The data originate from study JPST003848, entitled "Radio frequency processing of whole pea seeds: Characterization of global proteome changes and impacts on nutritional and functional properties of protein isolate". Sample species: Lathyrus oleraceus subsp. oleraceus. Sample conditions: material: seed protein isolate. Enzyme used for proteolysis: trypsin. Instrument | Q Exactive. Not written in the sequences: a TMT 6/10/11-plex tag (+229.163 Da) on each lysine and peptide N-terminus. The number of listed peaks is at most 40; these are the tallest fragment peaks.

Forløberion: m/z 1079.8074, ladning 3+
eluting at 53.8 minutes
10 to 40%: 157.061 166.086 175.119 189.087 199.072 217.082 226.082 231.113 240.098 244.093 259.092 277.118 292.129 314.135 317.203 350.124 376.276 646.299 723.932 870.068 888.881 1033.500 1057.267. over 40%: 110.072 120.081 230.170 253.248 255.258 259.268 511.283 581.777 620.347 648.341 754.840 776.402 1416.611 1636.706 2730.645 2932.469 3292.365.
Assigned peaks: b3 511.283, b5 776.402, immonium F 120.081, b12 1636.706, tag ion 230.170, b4 648.341, immonium H 110.072, b8++ 581.777, a4 620.347, b9++ 646.299, b7 1033.500, SGF internal 292.129, y2-H2O 277.118, y1 166.086, b1 317.203
Putative IDs:
  SGHHQQEEESEEQNEGNSVLSGFSSEF | probable, 90%
PTMs: only the fixed ones | Calculated monoisotopic mass: 3236.3969 Da | Precursor error: +1.1 ppm | Matched intensity: 48% | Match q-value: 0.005 | Cleavage: one end was not made by the enzyme